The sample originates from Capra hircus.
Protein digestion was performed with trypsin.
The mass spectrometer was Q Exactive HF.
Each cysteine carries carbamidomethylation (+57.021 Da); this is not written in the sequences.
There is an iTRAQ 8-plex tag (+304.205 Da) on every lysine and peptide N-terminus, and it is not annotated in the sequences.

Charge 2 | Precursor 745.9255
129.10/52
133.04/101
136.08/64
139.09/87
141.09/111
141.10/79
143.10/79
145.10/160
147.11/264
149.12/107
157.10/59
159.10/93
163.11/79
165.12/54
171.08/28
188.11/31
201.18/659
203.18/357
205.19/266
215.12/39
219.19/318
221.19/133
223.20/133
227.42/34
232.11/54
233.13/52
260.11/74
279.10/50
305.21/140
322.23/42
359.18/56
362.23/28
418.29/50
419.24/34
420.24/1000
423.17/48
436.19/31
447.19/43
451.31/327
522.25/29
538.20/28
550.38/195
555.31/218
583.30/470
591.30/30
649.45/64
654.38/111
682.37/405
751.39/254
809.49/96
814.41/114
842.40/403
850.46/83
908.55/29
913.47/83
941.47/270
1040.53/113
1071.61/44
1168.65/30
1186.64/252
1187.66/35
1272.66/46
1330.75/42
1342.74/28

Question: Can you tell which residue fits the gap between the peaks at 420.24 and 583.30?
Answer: Subtraction gives 163.06, which matches the residue mass of tyrosine (Y) (163.06).

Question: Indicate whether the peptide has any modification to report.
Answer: The answer is no.

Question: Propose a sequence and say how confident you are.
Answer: {"DYVCVVK": 0.99}

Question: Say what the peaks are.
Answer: 133.04 Imm-C(cam), 136.08 Imm-Y, 232.11 int(VC-CO), 260.11 int(VC), 305.21 tag ion, 359.18 int(VCV), 420.24 b1, 423.17 int(YVC), 451.31 y1, 550.38 y2, 555.31 a2, 583.30 b2, 649.45 y3, 654.38 a3, 682.37 b3, 809.49 y4, 814.41 a4, 842.40 b4, 908.55 y5, 913.47 a5, 941.47 b5, 1040.53 b6, 1071.61 y6

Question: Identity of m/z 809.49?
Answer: Identity of m/z 809.49: y4 - the last 4 residues (CVVK), charge 1+.

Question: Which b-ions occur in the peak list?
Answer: b1, b2, b3, b4, b5 and b6.